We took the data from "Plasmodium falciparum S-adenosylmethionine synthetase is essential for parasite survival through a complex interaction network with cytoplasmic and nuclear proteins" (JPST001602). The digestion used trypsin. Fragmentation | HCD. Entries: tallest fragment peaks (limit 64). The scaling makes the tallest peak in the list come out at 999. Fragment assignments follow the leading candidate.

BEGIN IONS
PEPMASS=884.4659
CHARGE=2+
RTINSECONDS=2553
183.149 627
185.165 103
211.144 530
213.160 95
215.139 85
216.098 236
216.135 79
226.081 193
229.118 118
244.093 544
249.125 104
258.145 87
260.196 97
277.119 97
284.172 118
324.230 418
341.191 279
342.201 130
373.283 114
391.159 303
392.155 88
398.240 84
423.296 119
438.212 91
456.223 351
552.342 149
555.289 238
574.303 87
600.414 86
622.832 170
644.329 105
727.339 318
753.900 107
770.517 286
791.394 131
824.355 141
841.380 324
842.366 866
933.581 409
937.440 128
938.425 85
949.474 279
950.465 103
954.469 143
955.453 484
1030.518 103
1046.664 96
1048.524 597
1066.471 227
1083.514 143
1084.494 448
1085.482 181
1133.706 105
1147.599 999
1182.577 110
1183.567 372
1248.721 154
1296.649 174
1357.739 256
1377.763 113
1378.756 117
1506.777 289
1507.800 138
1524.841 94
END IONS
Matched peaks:
a2 216.098
b2-H2O 226.081
b2 244.093
y2 260.196
y3 373.283
b3 391.159
int GINL 398.240
y5 600.414
y7 770.517
y8 933.581
y9 1046.664
y10 1133.706
y11 1248.721
y12 1377.763
y12 iso1 1378.756
y13-NH3 1507.800
y13 1524.841
Candidate sequences: {"NEFEDSIYGINLLIK": "99%"}
Calculated monoisotopic mass: 1766.9091 Da
Precursor mass error: +4.6 ppm
Share of listed intensity explained: 22%
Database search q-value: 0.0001